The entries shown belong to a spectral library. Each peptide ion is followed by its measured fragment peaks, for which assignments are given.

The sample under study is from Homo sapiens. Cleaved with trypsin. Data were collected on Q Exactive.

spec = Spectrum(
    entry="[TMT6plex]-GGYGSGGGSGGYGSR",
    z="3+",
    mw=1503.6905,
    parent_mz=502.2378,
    peaks=[(136.08, 1.00, "immonium Y"), (344.21, 0.79, "b2"), (507.28, 0.77, "b3"), (596.28, 0.75, "y6"), (564.30, 0.71, "b4"), (479.28, 0.48, "a3"), (539.26, 0.47, "y5"), (319.17, 0.45, "y3"), (230.17, 0.39, "whole tag"), (175.12, 0.35, "y1"), (623.33, 0.34, "a5"), (317.16, 0.34), (651.33, 0.30, "b5"), (482.23, 0.28, "y4"), (145.06, 0.25, "int. GS"), (331.68, 0.23), (633.32, 0.23, "b5-H2O"), (158.09, 0.23, "y1-NH3"), (683.31, 0.22, "y7"), (184.07, 0.20, "int. GSG-H2O"), (302.15, 0.19, "y3-NH3"), (740.33, 0.17, "y8"), (117.07, 0.17, "int. GS-CO"), (240.14, 0.16), (708.35, 0.14, "b6"), (345.67, 0.13), (156.08, 0.13), (115.05, 0.12, "int. GG"), (193.10, 0.12, "int. GY-CO"), (287.19, 0.12, "b1"), (797.35, 0.11, "y9"), (316.22, 0.11, "a2"), (765.37, 0.11, "b7"), (361.66, 0.11, "y8-H2O^2"), (822.39, 0.11, "b8"), (248.18, 0.10), (536.30, 0.10, "a4"), (202.08, 0.10, "int. GSG"), (245.12, 0.09, "y2-NH3"), (188.16, 0.09), (115.09, 0.09), (110.07, 0.09), (854.37, 0.09, "y10"), (241.09, 0.09), (116.07, 0.08), (680.35, 0.08, "a6"), (465.21, 0.08, "y4-NH3"), (112.09, 0.07, "immonium R-NH3"), (139.05, 0.07), (690.34, 0.06, "b6-H2O"), (196.07, 0.06), (213.10, 0.06), (779.34, 0.06, "y9-H2O"), (284.13, 0.06), (221.09, 0.06, "int. GY"), (376.16, 0.06), (259.10, 0.06, "int. GSGG"), (737.38, 0.06, "a7"), (794.40, 0.06, "a8"), (579.25, 0.06, "y6-NH3"), (308.16, 0.05), (374.18, 0.05), (119.05, 0.05), (665.30, 0.05, "y7-H2O")]
)
Match confidence: firm

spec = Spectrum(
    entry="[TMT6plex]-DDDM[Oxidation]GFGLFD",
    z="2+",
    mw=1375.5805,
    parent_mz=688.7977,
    peaks=[(120.08, 1.00, "immonium F"), (575.25, 0.30, "b3"), (779.31, 0.20, "b5"), (919.40, 0.15, "b7-CH4SO"), (715.31, 0.12, "b5-CH4SO"), (281.11, 0.09, "y2"), (983.39, 0.09, "b7"), (834.38, 0.08), (460.22, 0.07, "b2"), (862.38, 0.07, "b6-CH4SO"), (230.17, 0.05, "whole tag"), (898.38, 0.04, "a6"), (722.28, 0.04, "b4"), (926.37, 0.04, "b6"), (658.29, 0.04, "b4-CH4SO"), (143.12, 0.04), (417.69, 0.04), (1004.49, 0.03), (1068.49, 0.03), (345.20, 0.03, "b1"), (361.65, 0.03), (477.25, 0.02), (247.20, 0.02), (547.26, 0.02, "a3"), (273.21, 0.02), (177.10, 0.02), (349.15, 0.02), (118.13, 0.02), (491.76, 0.02), (434.03, 0.02), (735.27, 0.02), (434.36, 0.01), (214.69, 0.01), (111.27, 0.01), (191.93, 0.01), (198.48, 0.01)]
)
Match confidence: firm

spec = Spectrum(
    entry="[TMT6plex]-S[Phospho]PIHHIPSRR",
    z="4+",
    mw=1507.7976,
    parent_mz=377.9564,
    peaks=[(110.07, 1.00, "immonium H"), (223.15, 0.29, "int. IH-CO"), (175.12, 0.28, "y1"), (184.63, 0.25), (230.17, 0.18, "whole tag"), (299.19, 0.17), (317.20, 0.13), (515.30, 0.13, "y4"), (251.15, 0.12, "int. IH"), (498.28, 0.10, "y4-NH3"), (173.15, 0.09), (178.13, 0.09), (248.18, 0.09), (397.17, 0.09, "b1"), (275.12, 0.08, "int. HH"), (359.20, 0.08), (370.20, 0.08), (258.16, 0.06, "y4^2"), (314.70, 0.06, "y5^2"), (341.19, 0.06, "int. PSR"), (383.23, 0.06, "y6^2"), (352.25, 0.05), (451.76, 0.05, "y7^2"), (499.34, 0.05), (527.34, 0.05), (112.09, 0.05, "immonium R-NH3"), (255.82, 0.05, "y6^3"), (223.06, 0.05), (138.07, 0.05), (607.31, 0.05, "b3"), (579.31, 0.04, "a3"), (301.51, 0.04, "y7^3"), (289.21, 0.04), (455.27, 0.04), (497.29, 0.04, "y4-H2O"), (481.33, 0.04), (186.15, 0.04), (258.10, 0.04), (374.71, 0.04, "y6-NH3^2"), (249.64, 0.03, "y4-NH3^2"), (609.35, 0.03), (611.36, 0.03, "y5-NH3"), (193.63, 0.03), (472.29, 0.03), (116.07, 0.03), (224.10, 0.03), (271.20, 0.03), (115.09, 0.03), (396.24, 0.02, "b2-H3PO4"), (380.61, 0.02), (324.17, 0.02), (227.11, 0.02), (202.11, 0.02), (1237.25, 0.02), (388.21, 0.02, "int. IHH"), (401.23, 0.02, "y3-NH3"), (111.12, 0.02), (664.39, 0.02), (628.38, 0.02, "y5"), (116.44, 0.02), (111.61, 0.02), (390.26, 0.02), (149.58, 0.02), (222.95, 0.02)]
)
Match confidence: firm